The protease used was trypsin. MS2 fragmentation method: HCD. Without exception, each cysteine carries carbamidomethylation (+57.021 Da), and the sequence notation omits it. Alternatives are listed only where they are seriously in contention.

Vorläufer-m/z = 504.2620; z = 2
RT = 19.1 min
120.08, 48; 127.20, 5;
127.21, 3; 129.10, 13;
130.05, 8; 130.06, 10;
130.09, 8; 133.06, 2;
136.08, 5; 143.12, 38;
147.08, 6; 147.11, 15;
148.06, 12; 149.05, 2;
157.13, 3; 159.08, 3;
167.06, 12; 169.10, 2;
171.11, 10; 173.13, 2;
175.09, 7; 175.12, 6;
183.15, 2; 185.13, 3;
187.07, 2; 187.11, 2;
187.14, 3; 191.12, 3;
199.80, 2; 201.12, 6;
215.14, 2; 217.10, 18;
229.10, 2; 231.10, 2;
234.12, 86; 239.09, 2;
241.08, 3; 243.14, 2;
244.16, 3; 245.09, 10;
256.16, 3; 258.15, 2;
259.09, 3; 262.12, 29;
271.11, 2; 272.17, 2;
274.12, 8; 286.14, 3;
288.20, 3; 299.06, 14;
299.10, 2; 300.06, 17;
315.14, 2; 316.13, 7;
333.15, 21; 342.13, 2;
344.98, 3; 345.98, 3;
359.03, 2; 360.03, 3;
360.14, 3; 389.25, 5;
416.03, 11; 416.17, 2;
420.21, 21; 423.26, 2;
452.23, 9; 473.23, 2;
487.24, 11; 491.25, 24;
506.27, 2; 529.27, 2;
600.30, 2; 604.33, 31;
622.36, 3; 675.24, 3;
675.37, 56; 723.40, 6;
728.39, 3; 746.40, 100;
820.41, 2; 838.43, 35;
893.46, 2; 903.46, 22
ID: NFAALASGEK - near certain, 99%
Mods: none; Chemical formula: C44H70N12O15; Calculated monoisotopic mass: 1006.5084 Da; Intensity explained: 54%; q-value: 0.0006; Measured neutral mass: 1006.509 Da; Residues whose order the peaks leave open: N1-F2, S7-E9
Peak assignments:
746.40,y8
234.12,a2
675.37,y7
120.08,immonium F
604.33,y6
262.12,b2
491.25,y5
420.21,y4
147.11,y1
129.10,y1-H2O
245.09,b2-NH3
130.09,y1-NH3
316.13,b3-NH3
159.08,internal AS
157.13,internal AL-CO
185.13,internal AL
728.39,y8-H2O
256.16,internal AAL
258.15,y2-H2O
473.23,y5-H2O
315.14,b3-H2O
187.07,internal GE